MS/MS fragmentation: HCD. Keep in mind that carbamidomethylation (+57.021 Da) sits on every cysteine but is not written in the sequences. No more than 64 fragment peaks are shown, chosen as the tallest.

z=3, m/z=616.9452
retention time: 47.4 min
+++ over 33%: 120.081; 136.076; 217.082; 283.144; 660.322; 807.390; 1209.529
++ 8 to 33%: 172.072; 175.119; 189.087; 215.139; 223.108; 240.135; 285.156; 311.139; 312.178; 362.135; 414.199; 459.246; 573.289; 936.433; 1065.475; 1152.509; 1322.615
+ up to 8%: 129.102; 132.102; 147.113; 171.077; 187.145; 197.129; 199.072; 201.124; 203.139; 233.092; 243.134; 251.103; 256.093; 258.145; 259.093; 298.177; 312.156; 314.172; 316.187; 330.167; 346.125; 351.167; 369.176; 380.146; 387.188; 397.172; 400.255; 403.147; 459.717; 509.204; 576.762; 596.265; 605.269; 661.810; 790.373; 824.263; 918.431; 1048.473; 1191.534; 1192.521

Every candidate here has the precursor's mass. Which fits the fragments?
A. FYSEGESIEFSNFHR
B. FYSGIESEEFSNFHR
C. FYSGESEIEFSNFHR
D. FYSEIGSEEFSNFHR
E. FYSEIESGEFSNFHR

Answer: D (FYSEIGSEEFSNFHR).

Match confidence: 99%
Identified fragments:
120.081  F immonium
136.076  Y immonium
175.119  y1
189.087  int. SE-CO
199.072  int. SE-H2O
215.139  int. EI-CO
217.082  int. SE
223.108  int. YS-CO
233.092  int. YS-H2O
240.135  int. IGS-H2O
243.134  int. EI
251.103  int. YS
258.145  int. IGS
259.093  int. EE
283.144  a2
311.139  b2
312.156  int. SEI-H2O
312.178  y2
330.167  int. SEI
346.125  int. SEE
362.135  int. YSE-H2O
380.146  int. YSE
387.188  int. SEIG
403.147  int. GSEE
459.246  y3
459.717  y7-H2O^2+
509.204  b4-H2O
573.289  y4
576.762  y9^2+
596.265  y10-H2O^2+
605.269  y10^2+
660.322  y5
661.810  y11^2+
807.390  y6
918.431  y7-H2O
936.433  y7
1065.475  y8
1152.509  y9
1209.529  y10
1322.615  y11